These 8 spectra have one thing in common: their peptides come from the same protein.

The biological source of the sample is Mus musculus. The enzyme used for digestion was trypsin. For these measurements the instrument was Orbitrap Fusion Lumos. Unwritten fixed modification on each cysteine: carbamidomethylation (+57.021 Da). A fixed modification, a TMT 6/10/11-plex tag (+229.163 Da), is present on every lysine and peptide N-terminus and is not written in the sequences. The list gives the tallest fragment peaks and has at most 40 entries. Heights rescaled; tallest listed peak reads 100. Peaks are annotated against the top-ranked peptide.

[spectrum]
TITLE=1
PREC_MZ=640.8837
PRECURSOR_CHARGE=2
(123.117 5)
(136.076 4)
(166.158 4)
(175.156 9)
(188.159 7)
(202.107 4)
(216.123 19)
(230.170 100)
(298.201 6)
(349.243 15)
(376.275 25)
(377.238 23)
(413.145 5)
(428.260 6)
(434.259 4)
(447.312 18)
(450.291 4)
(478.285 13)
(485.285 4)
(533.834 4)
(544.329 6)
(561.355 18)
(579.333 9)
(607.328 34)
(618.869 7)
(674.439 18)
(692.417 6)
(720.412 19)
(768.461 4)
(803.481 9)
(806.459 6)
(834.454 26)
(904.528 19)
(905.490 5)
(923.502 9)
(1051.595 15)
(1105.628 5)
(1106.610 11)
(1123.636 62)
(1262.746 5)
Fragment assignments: 230.170 [whole tag]; 607.328 [b3]; 834.454 [b5]; 376.275 [y1]; 377.238 [b1]; 904.528 [y6]; 720.412 [b4]; 447.312 [y2]; 674.439 [y4]; 561.355 [y3]; 349.243 [a1]; 478.285 [b2]; 579.333 [a3]; 803.481 [y5]; 806.459 [a5]; 692.417 [a4]; 544.329 [y3-NH3]; 905.490 [b6]; 450.291 [a2]
Peptide: FTELNAK
P(correct): 99%

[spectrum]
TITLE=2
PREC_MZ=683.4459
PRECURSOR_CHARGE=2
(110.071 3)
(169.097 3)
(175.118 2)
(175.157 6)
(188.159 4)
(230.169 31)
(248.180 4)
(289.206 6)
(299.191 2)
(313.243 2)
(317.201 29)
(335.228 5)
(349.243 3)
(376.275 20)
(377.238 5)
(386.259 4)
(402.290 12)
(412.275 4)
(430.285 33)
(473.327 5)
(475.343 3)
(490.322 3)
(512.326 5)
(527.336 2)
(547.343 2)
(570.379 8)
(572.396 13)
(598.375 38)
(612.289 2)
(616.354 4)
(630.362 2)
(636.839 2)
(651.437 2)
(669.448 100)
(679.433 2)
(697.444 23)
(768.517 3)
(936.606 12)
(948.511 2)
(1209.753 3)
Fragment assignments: 669.448 [y4]; 598.375 [b4]; 430.285 [b2]; 230.169 [whole tag]; 317.201 [b1]; 697.444 [b5]; 376.275 [y1]; 572.396 [y3]; 936.606 [y7]; 402.290 [a2]; 570.379 [a4]; 289.206 [a1]; 335.228 [y4 2+]; 412.275 [b2-H2O]; 169.097 [internal PA]; 768.517 [y5]; 475.343 [y2]; 527.336 [b3]; 651.437 [y4-H2O]; 679.433 [b5-H2O]
Peptide: SLPAVPPVK
P(correct): 99%

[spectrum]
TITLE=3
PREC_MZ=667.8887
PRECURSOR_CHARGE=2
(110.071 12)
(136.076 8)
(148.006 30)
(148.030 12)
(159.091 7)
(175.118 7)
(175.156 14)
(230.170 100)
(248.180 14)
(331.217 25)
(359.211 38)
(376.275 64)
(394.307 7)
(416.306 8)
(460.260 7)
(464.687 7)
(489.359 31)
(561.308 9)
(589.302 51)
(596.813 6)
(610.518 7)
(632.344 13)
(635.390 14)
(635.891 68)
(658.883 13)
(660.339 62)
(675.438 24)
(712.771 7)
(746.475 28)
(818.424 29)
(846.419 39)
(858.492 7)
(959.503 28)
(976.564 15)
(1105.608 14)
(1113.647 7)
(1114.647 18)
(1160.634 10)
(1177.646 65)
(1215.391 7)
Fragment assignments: 230.170 [whole tag]; 376.275 [y1]; 660.339 [b4]; 589.302 [b3]; 846.419 [b5]; 359.211 [b1]; 489.359 [y2]; 818.424 [a5]; 959.503 [b6]; 746.475 [y4]; 331.217 [a1]; 675.438 [y3]; 976.564 [y6]; 632.344 [a4]; 658.883 [prec-H2O 2+]; 561.308 [a3]; 858.492 [y5-NH3]; 159.091 [imm(W)]; 460.260 [b2]
Peptide: ETEAWLK
P(correct): 99%

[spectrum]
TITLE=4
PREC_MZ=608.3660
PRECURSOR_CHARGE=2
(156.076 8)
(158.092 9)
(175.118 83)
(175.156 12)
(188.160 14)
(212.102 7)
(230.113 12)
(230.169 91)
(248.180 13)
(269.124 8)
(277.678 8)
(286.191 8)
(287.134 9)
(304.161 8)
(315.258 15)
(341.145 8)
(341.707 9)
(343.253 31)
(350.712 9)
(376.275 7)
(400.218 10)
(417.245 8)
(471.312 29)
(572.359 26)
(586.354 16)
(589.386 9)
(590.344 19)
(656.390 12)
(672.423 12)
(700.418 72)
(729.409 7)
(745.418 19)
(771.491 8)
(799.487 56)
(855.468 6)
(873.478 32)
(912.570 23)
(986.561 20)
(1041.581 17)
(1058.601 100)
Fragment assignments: 230.169 [whole tag]; 175.118 [y1]; 700.418 [b4]; 799.487 [b5]; 873.478 [y7]; 343.253 [b1]; 471.312 [b2]; 572.359 [b3]; 912.570 [b6]; 745.418 [y6]; 315.258 [a1]; 230.113 [internal QT]; 672.423 [a4]; 400.218 [y3-NH3]; 287.134 [y2-NH3]; 158.092 [y1-NH3]; 304.161 [y2]; 417.245 [y3]; 771.491 [a5]; 212.102 [internal QT-H2O]; 855.468 [y7-H2O]
Peptide: LQTQVLER
P(correct): 99%

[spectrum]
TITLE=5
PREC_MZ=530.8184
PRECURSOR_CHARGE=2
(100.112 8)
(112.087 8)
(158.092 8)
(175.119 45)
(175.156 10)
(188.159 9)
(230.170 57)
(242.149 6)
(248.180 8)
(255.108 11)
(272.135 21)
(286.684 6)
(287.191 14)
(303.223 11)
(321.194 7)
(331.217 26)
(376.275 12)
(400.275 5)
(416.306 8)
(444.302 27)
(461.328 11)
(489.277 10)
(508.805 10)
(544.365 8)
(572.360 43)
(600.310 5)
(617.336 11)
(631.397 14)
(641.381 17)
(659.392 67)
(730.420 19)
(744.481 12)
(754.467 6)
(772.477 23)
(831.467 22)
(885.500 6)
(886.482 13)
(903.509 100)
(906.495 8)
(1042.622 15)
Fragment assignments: 659.392 [b4]; 230.170 [whole tag]; 175.119 [y1]; 572.360 [b3]; 444.302 [b2]; 331.217 [b1]; 772.477 [b5]; 272.135 [y2-NH3]; 730.420 [y6]; 641.381 [b4-H2O]; 631.397 [a4]; 744.481 [a5]; 303.223 [a1]; 617.336 [y5]; 489.277 [y4]; 158.092 [y1-NH3]; 544.365 [a3]; 112.087 [imm(R-NH3)]; 416.306 [a2]; 242.149 [internal LQ]; 754.467 [b5-H2O]; 600.310 [y5-NH3]
Peptide: TLQSLNR
P(correct): 99%

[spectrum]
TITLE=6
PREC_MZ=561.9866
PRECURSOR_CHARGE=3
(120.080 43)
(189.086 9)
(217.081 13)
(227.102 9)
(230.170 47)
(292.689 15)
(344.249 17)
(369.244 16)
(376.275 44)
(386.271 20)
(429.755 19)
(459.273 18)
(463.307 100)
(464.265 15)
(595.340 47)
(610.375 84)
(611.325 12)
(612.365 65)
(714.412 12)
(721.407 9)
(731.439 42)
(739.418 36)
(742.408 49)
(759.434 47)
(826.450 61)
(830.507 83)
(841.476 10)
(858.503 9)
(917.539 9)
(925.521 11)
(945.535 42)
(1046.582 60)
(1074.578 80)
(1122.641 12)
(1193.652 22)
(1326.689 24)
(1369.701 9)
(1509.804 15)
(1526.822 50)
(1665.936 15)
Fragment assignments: 463.307 [y2]; 610.375 [y3]; 830.507 [a5]; 1074.578 [b7]; 612.365 [b3]; 826.450 [y5]; 1046.582 [a7]; 742.408 [b4-NH3]; 230.170 [whole tag]; 759.434 [b4]; 595.340 [b3-NH3]; 376.275 [y1]; 120.080 [imm(F)]; 945.535 [b6]; 731.439 [a4]; 739.418 [y4]; 386.271 [b1]; 429.755 [b5 2+]; 464.265 [b6-H2O 2+]; 217.081 [internal SE]; 611.325 [b8 2+]; 925.521 [y6]; 841.476 [b5-NH3]; 721.407 [y4-H2O]; 227.102 [internal PE]; 917.539 [a6]; 858.503 [b5]; 189.086 [internal SE-CO]
Peptide: RPEFVSEFSK
P(correct): 99%

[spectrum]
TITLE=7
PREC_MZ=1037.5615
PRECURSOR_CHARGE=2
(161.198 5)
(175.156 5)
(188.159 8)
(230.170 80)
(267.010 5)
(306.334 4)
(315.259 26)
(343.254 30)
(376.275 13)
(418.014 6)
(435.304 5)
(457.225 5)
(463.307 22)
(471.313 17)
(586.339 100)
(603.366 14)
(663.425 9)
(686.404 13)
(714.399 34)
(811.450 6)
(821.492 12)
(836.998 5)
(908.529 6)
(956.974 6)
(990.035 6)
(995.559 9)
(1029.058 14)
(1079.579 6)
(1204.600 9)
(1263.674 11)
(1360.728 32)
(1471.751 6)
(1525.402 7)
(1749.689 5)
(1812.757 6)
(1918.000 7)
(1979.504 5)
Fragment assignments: 586.339 [b3]; 230.170 [whole tag]; 714.399 [b4]; 1360.728 [y12]; 343.254 [b1]; 315.259 [a1]; 463.307 [y2]; 471.313 [b2]; 1029.058 [prec-NH3 2+]; 376.275 [y1]; 686.404 [a4]; 821.492 [y6]; 1263.674 [y11]; 995.559 [y8]; 663.425 [y4]; 908.529 [y7]; 1471.751 [y13-NH3]; 811.450 [b5]
Peptide: IQDQPPGNSSGTSLSK
P(correct): 99%

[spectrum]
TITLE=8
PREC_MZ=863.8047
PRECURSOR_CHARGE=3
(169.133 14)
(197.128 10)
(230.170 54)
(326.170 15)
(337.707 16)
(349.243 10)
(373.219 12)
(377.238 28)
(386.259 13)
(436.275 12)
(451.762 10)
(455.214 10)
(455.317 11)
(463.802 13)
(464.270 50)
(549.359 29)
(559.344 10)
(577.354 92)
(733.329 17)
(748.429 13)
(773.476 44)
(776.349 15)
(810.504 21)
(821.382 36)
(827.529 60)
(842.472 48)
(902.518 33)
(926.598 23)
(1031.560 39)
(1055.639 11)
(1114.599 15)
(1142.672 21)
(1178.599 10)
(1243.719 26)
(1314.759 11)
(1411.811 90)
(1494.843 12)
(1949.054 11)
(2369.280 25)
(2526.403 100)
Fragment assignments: 577.354 [b3]; 1411.811 [y11]; 827.529 [y5]; 230.170 [whole tag]; 464.270 [b2]; 842.472 [prec-CH4SO 3+]; 773.476 [b5]; 1031.560 [b7]; 902.518 [b6]; 549.359 [a3]; 377.238 [b1]; 1243.719 [y9]; 926.598 [y6]; 810.504 [y5-NH3]; 1142.672 [y8]; 1114.599 [b8-CH4SO]; 326.170 [internal PVE]; 169.133 [internal PV-CO]; 463.802 [y6 2+]; 436.275 [a2]; 1494.843 [y12-CH4SO]; 373.219 [y3]; 455.317 [internal PK]; 1314.759 [y10]; 1055.639 [y7]; 1949.054 [y16-CH4SO]; 455.214 [internal PVEE]; 349.243 [a1]; 1178.599 [b8]; 559.344 [b3-H2O]; 197.128 [internal PV]
Peptide: FSLPVEEM[Oxidation]PATSEVPKPTR
P(correct): 99%

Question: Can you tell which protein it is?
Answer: Nesprin-2 (Syne2, Q6ZWQ0).